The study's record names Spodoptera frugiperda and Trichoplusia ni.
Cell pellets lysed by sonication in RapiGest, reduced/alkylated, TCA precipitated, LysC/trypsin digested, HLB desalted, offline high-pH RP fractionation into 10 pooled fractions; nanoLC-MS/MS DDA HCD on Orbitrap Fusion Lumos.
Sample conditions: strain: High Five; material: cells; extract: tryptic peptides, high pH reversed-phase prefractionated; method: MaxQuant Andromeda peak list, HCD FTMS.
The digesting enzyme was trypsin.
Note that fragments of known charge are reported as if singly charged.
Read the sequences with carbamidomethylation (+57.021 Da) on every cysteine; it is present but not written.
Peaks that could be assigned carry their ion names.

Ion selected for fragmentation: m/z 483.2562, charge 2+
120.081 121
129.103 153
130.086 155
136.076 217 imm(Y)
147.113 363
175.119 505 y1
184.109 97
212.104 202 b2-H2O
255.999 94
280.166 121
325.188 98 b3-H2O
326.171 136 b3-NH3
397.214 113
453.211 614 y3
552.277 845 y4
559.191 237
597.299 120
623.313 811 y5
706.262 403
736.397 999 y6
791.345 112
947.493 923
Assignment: QTLAVYDR
ID confidence: almost certain
Molecular formula: C42H68N12O14
Precursor error: +0.1 ppm
Explained intensity: 60%
Cleavages seen: 5 of 7
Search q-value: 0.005
Source protein: Large ribosomal subunit protein mL45 (LOC113502049, A0A7E5WFN2)
Protein positions: 227-234
Organism: Trichoplusia ni
Observed mass: 964.498 Da